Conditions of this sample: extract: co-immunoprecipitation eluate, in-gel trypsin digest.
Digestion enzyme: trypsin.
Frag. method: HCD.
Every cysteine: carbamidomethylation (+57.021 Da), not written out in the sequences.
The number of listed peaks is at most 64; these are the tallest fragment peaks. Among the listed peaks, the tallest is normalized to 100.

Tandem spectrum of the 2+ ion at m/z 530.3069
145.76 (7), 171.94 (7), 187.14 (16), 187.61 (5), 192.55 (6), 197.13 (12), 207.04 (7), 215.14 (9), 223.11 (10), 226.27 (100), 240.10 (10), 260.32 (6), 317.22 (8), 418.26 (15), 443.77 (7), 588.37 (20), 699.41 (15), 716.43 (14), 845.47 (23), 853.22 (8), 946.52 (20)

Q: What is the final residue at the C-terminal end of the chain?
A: K = lysine.

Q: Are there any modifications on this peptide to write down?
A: No, there is none to report.

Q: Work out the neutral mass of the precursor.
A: A neutral mass of 1058.599 Da follows from (m/z − 1.00728) × 2.

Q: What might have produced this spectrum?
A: LTEQGITGIK
Confidence: 99%

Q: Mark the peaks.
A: 187.14 a(2) | 197.13 b(2)-H2O | 215.14 b(2) | 317.22 y(3) | 418.26 y(4) | 588.37 y(6) | 699.41 y(7)-NH3 | 716.43 y(7) | 845.47 y(8) | 946.52 y(9)

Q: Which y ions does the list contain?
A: y3, y4, y6, y7, y8 and y9.

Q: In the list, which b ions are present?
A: b2.